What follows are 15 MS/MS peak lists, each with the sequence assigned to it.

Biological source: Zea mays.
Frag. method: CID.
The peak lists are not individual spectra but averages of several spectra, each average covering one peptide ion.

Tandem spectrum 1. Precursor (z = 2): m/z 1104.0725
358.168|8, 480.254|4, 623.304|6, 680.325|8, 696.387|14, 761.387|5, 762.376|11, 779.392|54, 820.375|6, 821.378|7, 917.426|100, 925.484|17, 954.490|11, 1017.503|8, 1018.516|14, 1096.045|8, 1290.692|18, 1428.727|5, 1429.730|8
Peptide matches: {"TAQGPPAGVPTTLVPPQDTTMK": "90%"}
Theoretical neutral mass: 2206.1304 Da
Peak annotations:
358.168|8 b4, 480.254|4 y4, 623.304|6 b7, 680.325|8 b8, 696.387|14 n/a, 761.387|5 b9-H2O, 762.376|11 b9-NH3, 779.392|54 b9, 820.375|6 y7, 821.378|7 n/a, 917.426|100 y8, 925.484|17 y18^2, 954.490|11 n/a, 1017.503|8 n/a, 1018.516|14 n/a, 1096.045|8 n/a, 1290.692|18 b14, 1428.727|5 y13, 1429.730|8 y13 M+1

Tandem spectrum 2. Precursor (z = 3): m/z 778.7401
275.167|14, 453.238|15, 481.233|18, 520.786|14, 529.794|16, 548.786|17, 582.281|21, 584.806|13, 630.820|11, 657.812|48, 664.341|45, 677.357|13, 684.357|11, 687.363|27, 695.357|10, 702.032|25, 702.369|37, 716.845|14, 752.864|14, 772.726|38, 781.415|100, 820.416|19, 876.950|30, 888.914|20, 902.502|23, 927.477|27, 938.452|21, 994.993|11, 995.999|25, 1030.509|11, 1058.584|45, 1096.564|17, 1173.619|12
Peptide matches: {"TEIHTLC[Carbamidomethyl]IGAAAGHAC[Carbamidomethyl]LVLAAGK": "90%"}
Theoretical neutral mass: 2333.1984 Da
Peak annotations:
275.167|14 y3, 453.238|15 a4, 481.233|18 b4, 520.786|14 n/a, 529.794|16 n/a, 548.786|17 n/a, 582.281|21 b5, 584.806|13 n/a, 630.820|11 n/a, 657.812|48 n/a, 664.341|45 y20^3, 677.357|13 b6-H2O, 684.357|11 n/a, 687.363|27 n/a, 695.357|10 b6, 702.032|25 y21^3, 702.369|37 y21^3 M+1, 716.845|14 b14^2, 752.864|14 n/a, 772.726|38 prec-H2O^3, 781.415|100 n/a, 820.416|19 y17^2, 876.950|30 y18^2, 888.914|20 b17^2, 902.502|23 y9, 927.477|27 y19^2, 938.452|21 b18^2, 994.993|11 b19^2, 995.999|25 y20^2, 1030.509|11 b20^2, 1058.584|45 n/a, 1096.564|17 n/a, 1173.619|12 n/a

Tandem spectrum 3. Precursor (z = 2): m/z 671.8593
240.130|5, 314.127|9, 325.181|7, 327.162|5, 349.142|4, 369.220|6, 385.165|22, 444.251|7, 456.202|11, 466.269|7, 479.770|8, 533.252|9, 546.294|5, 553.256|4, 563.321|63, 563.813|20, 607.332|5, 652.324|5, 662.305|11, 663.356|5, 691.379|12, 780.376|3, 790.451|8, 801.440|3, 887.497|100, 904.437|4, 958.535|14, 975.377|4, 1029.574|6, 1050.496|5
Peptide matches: {"[Acetyl]-SSPAAPVQPPPPR": "99%"}
Theoretical neutral mass: 1341.7041 Da
Peak annotations:
240.130|5 PAA internal, 314.127|9 b3, 325.181|7 PVQ internal, 327.162|5 SPAA internal, 349.142|4 n/a, 369.220|6 y3, 385.165|22 b4, 444.251|7 y8^2, 456.202|11 b5, 466.269|7 y4, 479.770|8 y9^2, 533.252|9 n/a, 546.294|5 y5-NH3, 553.256|4 b6, 563.321|63 y5, 563.813|20 y11^2, 607.332|5 y12^2, 652.324|5 b7, 662.305|11 n/a, 663.356|5 n/a, 691.379|12 y6, 780.376|3 b8, 790.451|8 y7, 801.440|3 n/a, 887.497|100 y8, 904.437|4 n/a, 958.535|14 y9, 975.377|4 n/a, 1029.574|6 y10, 1050.496|5 n/a

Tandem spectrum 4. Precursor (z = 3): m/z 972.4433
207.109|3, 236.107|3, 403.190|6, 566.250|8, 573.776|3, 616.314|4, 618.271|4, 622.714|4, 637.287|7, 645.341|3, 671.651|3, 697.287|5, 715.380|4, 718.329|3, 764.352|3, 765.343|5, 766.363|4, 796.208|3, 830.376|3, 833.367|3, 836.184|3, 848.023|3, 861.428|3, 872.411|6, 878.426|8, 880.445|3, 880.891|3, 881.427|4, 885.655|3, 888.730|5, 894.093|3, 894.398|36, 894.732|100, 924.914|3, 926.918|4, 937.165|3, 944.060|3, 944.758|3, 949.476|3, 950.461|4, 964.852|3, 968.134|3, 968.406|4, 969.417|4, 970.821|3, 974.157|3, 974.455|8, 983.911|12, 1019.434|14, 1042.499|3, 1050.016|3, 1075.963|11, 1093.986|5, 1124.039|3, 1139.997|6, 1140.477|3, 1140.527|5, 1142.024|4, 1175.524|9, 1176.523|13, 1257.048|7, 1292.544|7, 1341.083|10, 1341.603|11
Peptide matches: {"SFPAYAQLAN[Deamidated]GETHAGMSLYSGDGLGDGK": "90%"}
Theoretical neutral mass: 2914.3080 Da
Peak annotations:
207.109|3 a2, 236.107|3 n/a, 403.190|6 b4, 566.250|8 b5, 573.776|3 n/a, 616.314|4 n/a, 618.271|4 n/a, 622.714|4 n/a, 637.287|7 b6, 645.341|3 n/a, 671.651|3 n/a, 697.287|5 n/a, 715.380|4 n/a, 718.329|3 y8, 764.352|3 n/a, 765.343|5 b7, 766.363|4 n/a, 796.208|3 n/a, 830.376|3 n/a, 833.367|3 y17^2, 836.184|3 n/a, 848.023|3 n/a, 861.428|3 n/a, 872.411|6 n/a, 878.426|8 b8, 880.445|3 n/a, 880.891|3 n/a, 881.427|4 n/a, 885.655|3 n/a, 888.730|5 n/a, 894.093|3 n/a, 894.398|36 y27^3, 894.732|100 y27^3 M+1, 924.914|3 n/a, 926.918|4 n/a, 937.165|3 n/a, 944.060|3 n/a, 944.758|3 n/a, 949.476|3 b9, 950.461|4 n/a, 964.852|3 n/a, 968.134|3 n/a, 968.406|4 y10, 969.417|4 y10 M+1, 970.821|3 n/a, 974.157|3 n/a, 974.455|8 n/a, 983.911|12 y20^2, 1019.434|14 y21^2, 1042.499|3 n/a, 1050.016|3 n/a, 1075.963|11 y22^2, 1093.986|5 n/a, 1124.039|3 n/a, 1139.997|6 y23^2, 1140.477|3 n/a, 1140.527|5 n/a, 1142.024|4 n/a, 1175.524|9 y24^2, 1176.523|13 n/a, 1257.048|7 y25^2, 1292.544|7 y26^2, 1341.083|10 y27^2, 1341.603|11 y27^2 M+1

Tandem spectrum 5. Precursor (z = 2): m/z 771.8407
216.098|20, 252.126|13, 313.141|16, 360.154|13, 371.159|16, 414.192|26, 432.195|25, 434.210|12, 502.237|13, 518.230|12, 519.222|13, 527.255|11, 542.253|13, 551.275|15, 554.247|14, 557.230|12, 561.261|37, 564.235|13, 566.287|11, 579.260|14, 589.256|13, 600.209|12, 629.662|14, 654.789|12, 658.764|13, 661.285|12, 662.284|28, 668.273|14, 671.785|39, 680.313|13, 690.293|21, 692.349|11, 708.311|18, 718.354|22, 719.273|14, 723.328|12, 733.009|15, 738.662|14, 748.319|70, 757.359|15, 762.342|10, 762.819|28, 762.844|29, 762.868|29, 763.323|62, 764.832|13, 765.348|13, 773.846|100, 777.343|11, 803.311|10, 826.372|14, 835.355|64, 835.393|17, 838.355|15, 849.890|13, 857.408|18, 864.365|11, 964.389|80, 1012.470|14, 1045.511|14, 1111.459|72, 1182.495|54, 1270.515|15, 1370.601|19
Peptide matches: {"TATSAFESSPEMER": "99%"}
Theoretical neutral mass: 1541.6668 Da
Peak annotations:
216.098|20 n/a, 252.126|13 n/a, 313.141|16 n/a, 360.154|13 n/a, 371.159|16 n/a, 414.192|26 b5-H2O, 432.195|25 b5, 434.210|12 n/a, 502.237|13 n/a, 518.230|12 n/a, 519.222|13 n/a, 527.255|11 n/a, 542.253|13 n/a, 551.275|15 a6, 554.247|14 n/a, 557.230|12 n/a, 561.261|37 b6-H2O, 564.235|13 y4, 566.287|11 n/a, 579.260|14 b6, 589.256|13 n/a, 600.209|12 n/a, 629.662|14 n/a, 654.789|12 n/a, 658.764|13 n/a, 661.285|12 y5, 662.284|28 n/a, 668.273|14 n/a, 671.785|39 n/a, 680.313|13 a7, 690.293|21 b7-H2O, 692.349|11 n/a, 708.311|18 b7, 718.354|22 n/a, 719.273|14 n/a, 723.328|12 n/a, 733.009|15 n/a, 738.662|14 n/a, 748.319|70 y6, 757.359|15 n/a, 762.342|10 n/a, 762.819|28 prec-H2O^2, 762.844|29 n/a, 762.868|29 n/a, 763.323|62 prec-NH3^2, 764.832|13 n/a, 765.348|13 n/a, 773.846|100 n/a, 777.343|11 b8-H2O, 803.311|10 n/a, 826.372|14 n/a, 835.355|64 y7, 835.393|17 n/a, 838.355|15 n/a, 849.890|13 n/a, 857.408|18 n/a, 864.365|11 b9-H2O, 964.389|80 y8, 1012.470|14 n/a, 1045.511|14 n/a, 1111.459|72 y9, 1182.495|54 y10, 1270.515|15 n/a, 1370.601|19 n/a

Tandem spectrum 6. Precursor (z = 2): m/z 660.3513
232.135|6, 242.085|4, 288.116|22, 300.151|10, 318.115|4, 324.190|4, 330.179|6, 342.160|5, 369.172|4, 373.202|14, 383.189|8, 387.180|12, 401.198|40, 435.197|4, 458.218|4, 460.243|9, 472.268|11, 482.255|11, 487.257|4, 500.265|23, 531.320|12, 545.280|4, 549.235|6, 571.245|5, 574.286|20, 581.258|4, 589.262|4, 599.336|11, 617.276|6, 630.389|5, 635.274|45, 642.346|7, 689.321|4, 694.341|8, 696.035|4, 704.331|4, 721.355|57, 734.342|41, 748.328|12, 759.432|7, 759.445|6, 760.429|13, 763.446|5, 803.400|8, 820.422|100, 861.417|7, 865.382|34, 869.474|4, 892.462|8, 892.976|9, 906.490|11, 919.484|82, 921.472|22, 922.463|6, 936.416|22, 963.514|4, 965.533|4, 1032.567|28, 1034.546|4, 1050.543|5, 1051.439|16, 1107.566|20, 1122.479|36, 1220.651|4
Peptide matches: {"TGEIVVFNIDGR": "99%"}
Theoretical neutral mass: 1318.6881 Da
Peak annotations:
232.135|6 y2, 242.085|4 n/a, 288.116|22 b3, 300.151|10 GEI internal, 318.115|4 n/a, 324.190|4 n/a, 330.179|6 n/a, 342.160|5 n/a, 369.172|4 n/a, 373.202|14 a4, 383.189|8 b4-H2O, 387.180|12 n/a, 401.198|40 b4, 435.197|4 n/a, 458.218|4 n/a, 460.243|9 y4, 472.268|11 a5, 482.255|11 b5-H2O, 487.257|4 n/a, 500.265|23 b5, 531.320|12 n/a, 545.280|4 n/a, 549.235|6 n/a, 571.245|5 n/a, 574.286|20 y5, 581.258|4 n/a, 589.262|4 n/a, 599.336|11 b6, 617.276|6 n/a, 630.389|5 n/a, 635.274|45 n/a, 642.346|7 n/a, 689.321|4 n/a, 694.341|8 n/a, 696.035|4 n/a, 704.331|4 y6-NH3, 721.355|57 y6, 734.342|41 n/a, 748.328|12 n/a, 759.432|7 n/a, 759.445|6 n/a, 760.429|13 n/a, 763.446|5 n/a, 803.400|8 y7-NH3, 820.422|100 y7, 861.417|7 n/a, 865.382|34 n/a, 869.474|4 n/a, 892.462|8 n/a, 892.976|9 n/a, 906.490|11 n/a, 919.484|82 y8, 921.472|22 n/a, 922.463|6 n/a, 936.416|22 n/a, 963.514|4 n/a, 965.533|4 n/a, 1032.567|28 y9, 1034.546|4 n/a, 1050.543|5 n/a, 1051.439|16 n/a, 1107.566|20 n/a, 1122.479|36 n/a, 1220.651|4 n/a

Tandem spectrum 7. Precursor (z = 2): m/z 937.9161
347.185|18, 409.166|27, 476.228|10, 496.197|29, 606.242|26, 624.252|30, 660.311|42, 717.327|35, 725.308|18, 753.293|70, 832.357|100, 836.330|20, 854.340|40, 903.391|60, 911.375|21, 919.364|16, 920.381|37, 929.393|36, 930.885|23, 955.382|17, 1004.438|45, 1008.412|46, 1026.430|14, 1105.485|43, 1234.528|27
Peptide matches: {"QPAESQETTAN[Deamidated]GPSEAEK": "99%"}
Theoretical neutral mass: 1873.8177 Da
Peak annotations:
347.185|18 y3, 409.166|27 b4-NH3, 476.228|10 y4, 496.197|29 b5-NH3, 606.242|26 n/a, 624.252|30 b6-NH3, 660.311|42 y6, 717.327|35 y7, 725.308|18 y14^2, 753.293|70 b7-NH3, 832.357|100 y8, 836.330|20 n/a, 854.340|40 b8-NH3, 903.391|60 y9, 911.375|21 n/a, 919.364|16 n/a, 920.381|37 n/a, 929.393|36 prec-NH3^2, 930.885|23 n/a, 955.382|17 b9-NH3, 1004.438|45 y10, 1008.412|46 n/a, 1026.430|14 b10-NH3, 1105.485|43 y11, 1234.528|27 y12

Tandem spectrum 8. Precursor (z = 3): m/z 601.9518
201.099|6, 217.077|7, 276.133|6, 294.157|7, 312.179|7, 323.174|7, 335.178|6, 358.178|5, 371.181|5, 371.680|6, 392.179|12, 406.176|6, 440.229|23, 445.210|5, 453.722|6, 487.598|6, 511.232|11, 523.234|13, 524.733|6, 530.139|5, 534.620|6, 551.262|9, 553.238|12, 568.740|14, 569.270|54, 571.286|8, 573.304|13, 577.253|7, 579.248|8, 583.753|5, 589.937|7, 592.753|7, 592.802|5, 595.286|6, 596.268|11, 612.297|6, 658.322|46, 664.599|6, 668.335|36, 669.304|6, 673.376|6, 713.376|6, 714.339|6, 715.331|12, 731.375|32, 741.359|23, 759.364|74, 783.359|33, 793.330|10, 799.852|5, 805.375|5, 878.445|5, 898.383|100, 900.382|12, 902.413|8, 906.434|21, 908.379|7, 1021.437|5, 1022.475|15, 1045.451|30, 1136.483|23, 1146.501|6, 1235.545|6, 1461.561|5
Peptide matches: {"RPSPYGTFDDVEQHR": "99%"}
Theoretical neutral mass: 1802.8336 Da
Peak annotations:
201.099|6 n/a, 217.077|7 n/a, 276.133|6 y4-H2O^2, 294.157|7 y2-H2O, 312.179|7 n/a, 323.174|7 b3-H2O, 335.178|6 n/a, 358.178|5 n/a, 371.181|5 b7-H2O^2, 371.680|6 b7-NH3^2, 392.179|12 y6^2, 406.176|6 n/a, 440.229|23 y3, 445.210|5 b8-NH3^2, 453.722|6 b8^2, 487.598|6 n/a, 511.232|11 b9^2, 523.234|13 y8^2, 524.733|6 n/a, 530.139|5 n/a, 534.620|6 n/a, 551.262|9 y4-H2O, 553.238|12 n/a, 568.740|14 b10^2, 569.270|54 y4, 571.286|8 n/a, 573.304|13 n/a, 577.253|7 n/a, 579.248|8 n/a, 583.753|5 n/a, 589.937|7 n/a, 592.753|7 n/a, 592.802|5 n/a, 595.286|6 n/a, 596.268|11 prec-NH3^3, 612.297|6 n/a, 658.322|46 b6, 664.599|6 n/a, 668.335|36 y5, 669.304|6 n/a, 673.376|6 n/a, 713.376|6 n/a, 714.339|6 n/a, 715.331|12 n/a, 731.375|32 a7, 741.359|23 b7-H2O, 759.364|74 b7, 783.359|33 y6, 793.330|10 n/a, 799.852|5 n/a, 805.375|5 n/a, 878.445|5 a8, 898.383|100 y7, 900.382|12 n/a, 902.413|8 prec^2, 906.434|21 b8, 908.379|7 n/a, 1021.437|5 n/a, 1022.475|15 n/a, 1045.451|30 y8, 1136.483|23 b10, 1146.501|6 y9, 1235.545|6 b11, 1461.561|5 n/a

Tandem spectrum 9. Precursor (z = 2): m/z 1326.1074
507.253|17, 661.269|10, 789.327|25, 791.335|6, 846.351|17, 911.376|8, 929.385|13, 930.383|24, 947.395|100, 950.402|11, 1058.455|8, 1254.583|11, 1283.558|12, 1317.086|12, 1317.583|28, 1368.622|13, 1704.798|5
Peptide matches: {"SAQSTGEQGTPPLNPQQYMETMQK": "90%"}
Theoretical neutral mass: 2650.2003 Da
Peak annotations:
507.253|17 y4, 661.269|10 b7, 789.327|25 b8, 791.335|6 n/a, 846.351|17 b9, 911.376|8 n/a, 929.385|13 b10-H2O, 930.383|24 y7, 947.395|100 b10, 950.402|11 n/a, 1058.455|8 y8, 1254.583|11 b13, 1283.558|12 y10, 1317.086|12 prec-H2O^2, 1317.583|28 prec-NH3^2, 1368.622|13 b14, 1704.798|5 y14

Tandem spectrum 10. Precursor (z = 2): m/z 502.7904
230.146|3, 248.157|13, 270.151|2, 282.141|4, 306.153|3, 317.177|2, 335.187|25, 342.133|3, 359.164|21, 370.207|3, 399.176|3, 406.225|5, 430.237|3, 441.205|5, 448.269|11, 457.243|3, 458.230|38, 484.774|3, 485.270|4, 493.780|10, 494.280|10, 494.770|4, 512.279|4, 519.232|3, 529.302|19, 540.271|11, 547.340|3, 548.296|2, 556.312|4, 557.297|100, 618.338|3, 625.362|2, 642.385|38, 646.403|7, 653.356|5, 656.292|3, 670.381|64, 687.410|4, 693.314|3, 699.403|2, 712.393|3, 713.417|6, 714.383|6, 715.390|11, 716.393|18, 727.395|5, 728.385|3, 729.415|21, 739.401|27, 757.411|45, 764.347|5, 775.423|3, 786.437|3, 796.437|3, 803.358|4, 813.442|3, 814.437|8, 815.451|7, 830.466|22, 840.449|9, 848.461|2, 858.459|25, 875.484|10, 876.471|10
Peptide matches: {"RSDVVISTK": "99%"}
Theoretical neutral mass: 1003.5662 Da
Peak annotations:
230.146|3 y2-H2O, 248.157|13 y2, 270.151|2 b5-H2O^2, 282.141|4 n/a, 306.153|3 n/a, 317.177|2 y3-H2O, 335.187|25 y3, 342.133|3 b3-NH3, 359.164|21 b3, 370.207|3 b7-H2O^2, 399.176|3 n/a, 406.225|5 n/a, 430.237|3 a4, 441.205|5 b4-NH3, 448.269|11 y4, 457.243|3 n/a, 458.230|38 b4, 484.774|3 n/a, 485.270|4 n/a, 493.780|10 prec-H2O^2, 494.280|10 prec-H2O^2 M+1, 494.770|4 n/a, 512.279|4 n/a, 519.232|3 n/a, 529.302|19 a5, 540.271|11 b5-NH3, 547.340|3 y5, 548.296|2 n/a, 556.312|4 n/a, 557.297|100 b5, 618.338|3 n/a, 625.362|2 n/a, 642.385|38 a6, 646.403|7 y6, 653.356|5 b6-NH3, 656.292|3 n/a, 670.381|64 b6, 687.410|4 n/a, 693.314|3 n/a, 699.403|2 n/a, 712.393|3 n/a, 713.417|6 n/a, 714.383|6 n/a, 715.390|11 n/a, 716.393|18 n/a, 727.395|5 n/a, 728.385|3 n/a, 729.415|21 a7, 739.401|27 b7-H2O, 757.411|45 b7, 764.347|5 n/a, 775.423|3 n/a, 786.437|3 n/a, 796.437|3 n/a, 803.358|4 n/a, 813.442|3 n/a, 814.437|8 n/a, 815.451|7 n/a, 830.466|22 a8, 840.449|9 b8-H2O, 848.461|2 y8, 858.459|25 b8, 875.484|10 n/a, 876.471|10 n/a

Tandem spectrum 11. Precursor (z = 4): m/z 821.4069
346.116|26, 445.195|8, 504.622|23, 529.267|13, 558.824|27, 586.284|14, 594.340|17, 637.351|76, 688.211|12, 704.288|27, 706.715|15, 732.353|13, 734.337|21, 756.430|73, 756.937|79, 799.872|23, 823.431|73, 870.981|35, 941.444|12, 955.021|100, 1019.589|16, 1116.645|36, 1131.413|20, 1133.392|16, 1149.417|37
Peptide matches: {"TEDVQMNDSEPQPAASAPAVGAPALSTLHHLK": "90%"}
Theoretical neutral mass: 3281.5987 Da
Peak annotations:
346.116|26 b3, 445.195|8 b4, 504.622|23 y15^3, 529.267|13 n/a, 558.824|27 y10^2, 586.284|14 n/a, 594.340|17 y11^2, 637.351|76 n/a, 688.211|12 n/a, 704.288|27 b6, 706.715|15 n/a, 732.353|13 n/a, 734.337|21 n/a, 756.430|73 y15^2, 756.937|79 y15^2 M+1, 799.872|23 n/a, 823.431|73 n/a, 870.981|35 y18^2, 941.444|12 n/a, 955.021|100 y20^2, 1019.589|16 y9, 1116.645|36 y10, 1131.413|20 b10-H2O, 1133.392|16 n/a, 1149.417|37 b10

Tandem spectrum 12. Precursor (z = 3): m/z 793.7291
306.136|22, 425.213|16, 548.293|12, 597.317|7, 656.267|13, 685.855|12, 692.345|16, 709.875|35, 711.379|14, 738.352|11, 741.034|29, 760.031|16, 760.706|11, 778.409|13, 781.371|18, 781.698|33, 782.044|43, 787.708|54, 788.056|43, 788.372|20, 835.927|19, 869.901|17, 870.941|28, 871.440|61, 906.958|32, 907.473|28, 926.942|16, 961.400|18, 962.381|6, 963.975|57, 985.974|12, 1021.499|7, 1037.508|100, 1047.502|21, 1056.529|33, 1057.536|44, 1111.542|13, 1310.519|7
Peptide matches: {"TGFFDAANHPLLQDTSRPTYK": "90%"}
Theoretical neutral mass: 2378.1655 Da
Peak annotations:
306.136|22 b3, 425.213|16 n/a, 548.293|12 n/a, 597.317|7 n/a, 656.267|13 n/a, 685.855|12 n/a, 692.345|16 n/a, 709.875|35 y12^2, 711.379|14 n/a, 738.352|11 n/a, 741.034|29 y19^3, 760.031|16 y20^3, 760.706|11 n/a, 778.409|13 y13^2, 781.371|18 n/a, 781.698|33 n/a, 782.044|43 n/a, 787.708|54 prec-H2O^3, 788.056|43 prec-H2O^3 M+1, 788.372|20 n/a, 835.927|19 n/a, 869.901|17 n/a, 870.941|28 y15^2, 871.440|61 n/a, 906.958|32 n/a, 907.473|28 n/a, 926.942|16 n/a, 961.400|18 b9, 962.381|6 n/a, 963.975|57 y17^2, 985.974|12 n/a, 1021.499|7 n/a, 1037.508|100 y18^2, 1047.502|21 n/a, 1056.529|33 n/a, 1057.536|44 n/a, 1111.542|13 n/a, 1310.519|7 n/a

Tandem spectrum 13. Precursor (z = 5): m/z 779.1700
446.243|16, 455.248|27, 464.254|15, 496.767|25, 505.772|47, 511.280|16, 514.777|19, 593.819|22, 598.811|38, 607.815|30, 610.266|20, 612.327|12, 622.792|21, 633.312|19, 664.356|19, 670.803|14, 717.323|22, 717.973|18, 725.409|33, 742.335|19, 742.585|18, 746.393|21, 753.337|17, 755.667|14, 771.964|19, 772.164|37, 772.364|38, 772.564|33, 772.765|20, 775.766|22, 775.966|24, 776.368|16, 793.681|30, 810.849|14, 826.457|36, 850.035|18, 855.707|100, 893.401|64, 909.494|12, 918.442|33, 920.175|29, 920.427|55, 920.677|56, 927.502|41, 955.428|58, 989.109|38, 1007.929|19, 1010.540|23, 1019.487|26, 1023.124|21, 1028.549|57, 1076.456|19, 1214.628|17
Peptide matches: {"[Acetyl]-TIAKGPDTTTWIWNLHADAHDFDSHTGDLEEISR": "85%", "TIAK[Acetyl]GPDTTTWIWNLHADAHDFDSHTGDLEEISR": "10%"}
These differ only in where the modification sits.
Theoretical neutral mass: 3890.8136 Da
Peak annotations for the leading candidate:
446.243|16 n/a, 455.248|27 n/a, 464.254|15 n/a, 496.767|25 n/a, 505.772|47 n/a, 511.280|16 n/a, 514.777|19 n/a, 593.819|22 n/a, 598.811|38 n/a, 607.815|30 n/a, 610.266|20 y16^3, 612.327|12 n/a, 622.792|21 n/a, 633.312|19 y5, 664.356|19 n/a, 670.803|14 y12-H2O^2, 717.323|22 n/a, 717.973|18 y19^3, 725.409|33 n/a, 742.335|19 n/a, 742.585|18 n/a, 746.393|21 y6, 753.337|17 y13^2, 755.667|14 y20^3, 771.964|19 n/a, 772.164|37 n/a, 772.364|38 n/a, 772.564|33 n/a, 772.765|20 n/a, 775.766|22 n/a, 775.966|24 n/a, 776.368|16 n/a, 793.681|30 y21^3, 810.849|14 y14^2, 826.457|36 n/a, 850.035|18 n/a, 855.707|100 y22^3, 893.401|64 y23^3, 909.494|12 n/a, 918.442|33 y8, 920.175|29 n/a, 920.427|55 n/a, 920.677|56 n/a, 927.502|41 n/a, 955.428|58 y24^3, 989.109|38 y25^3, 1007.929|19 y18^2, 1010.540|23 n/a, 1019.487|26 y9, 1023.124|21 n/a, 1028.549|57 n/a, 1076.456|19 y19^2, 1214.628|17 n/a

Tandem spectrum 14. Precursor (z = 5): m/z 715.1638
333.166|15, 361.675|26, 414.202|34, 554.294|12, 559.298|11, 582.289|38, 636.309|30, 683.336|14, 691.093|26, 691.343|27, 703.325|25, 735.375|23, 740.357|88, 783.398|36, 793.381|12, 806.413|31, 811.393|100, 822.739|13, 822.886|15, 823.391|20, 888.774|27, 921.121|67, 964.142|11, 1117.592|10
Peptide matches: {"RGEAPATGAPPTPQAHHQHHHPAAPTIAVSDSSLK": "90%"}
Theoretical neutral mass: 3570.7829 Da
Peak annotations:
333.166|15 b7-H2O^2, 361.675|26 b8-H2O^2, 414.202|34 b4, 554.294|12 a6, 559.298|11 y11^2, 582.289|38 b6, 636.309|30 y6, 683.336|14 b7, 691.093|26 n/a, 691.343|27 n/a, 703.325|25 n/a, 735.375|23 y7, 740.357|88 b8, 783.398|36 a9, 793.381|12 b9-H2O, 806.413|31 y8, 811.393|100 b9, 822.739|13 y23^3, 822.886|15 n/a, 823.391|20 n/a, 888.774|27 y25^3, 921.121|67 y26^3, 964.142|11 n/a, 1117.592|10 y11

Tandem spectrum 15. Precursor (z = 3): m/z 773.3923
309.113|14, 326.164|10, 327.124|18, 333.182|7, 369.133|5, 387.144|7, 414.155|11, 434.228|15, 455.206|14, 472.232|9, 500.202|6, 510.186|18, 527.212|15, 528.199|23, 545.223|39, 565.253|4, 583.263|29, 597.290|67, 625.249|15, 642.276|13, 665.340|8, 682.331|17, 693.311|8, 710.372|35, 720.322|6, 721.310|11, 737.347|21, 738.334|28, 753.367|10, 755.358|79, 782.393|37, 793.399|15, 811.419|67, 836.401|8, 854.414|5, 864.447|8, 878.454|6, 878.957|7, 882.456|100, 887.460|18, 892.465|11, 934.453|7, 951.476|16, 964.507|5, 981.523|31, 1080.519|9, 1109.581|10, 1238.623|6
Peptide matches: {"QSQSNPLPVEEQVATIYTGTR": "99%"}
Theoretical neutral mass: 2317.1550 Da | Organism: Zea mays
Peak annotations:
309.113|14 n/a, 326.164|10 PVE internal, 327.124|18 b3-NH3, 333.182|7 y3, 369.133|5 EEQ-H2O internal, 387.144|7 EEQ internal, 414.155|11 b4-NH3, 434.228|15 y4, 455.206|14 PVEE internal, 472.232|9 n/a, 500.202|6 n/a, 510.186|18 n/a, 527.212|15 b5-H2O, 528.199|23 b5-NH3, 545.223|39 b5, 565.253|4 n/a, 583.263|29 PVEEQ internal, 597.290|67 y5, 625.249|15 b6-NH3, 642.276|13 b6, 665.340|8 PLPVEE internal, 682.331|17 PVEEQV internal, 693.311|8 n/a, 710.372|35 y6, 720.322|6 n/a, 721.310|11 n/a, 737.347|21 b7-H2O, 738.334|28 b7-NH3, 753.367|10 n/a, 755.358|79 b7, 782.393|37 y14^2, 793.399|15 n/a, 811.419|67 y7, 836.401|8 n/a, 854.414|5 n/a, 864.447|8 y8-H2O, 878.454|6 y16-H2O^2, 878.957|7 y16-H2O^2 M+1, 882.456|100 y8, 887.460|18 y16^2, 892.465|11 n/a, 934.453|7 b9-NH3, 951.476|16 b9, 964.507|5 n/a, 981.523|31 y9, 1080.519|9 b10, 1109.581|10 y10, 1238.623|6 y11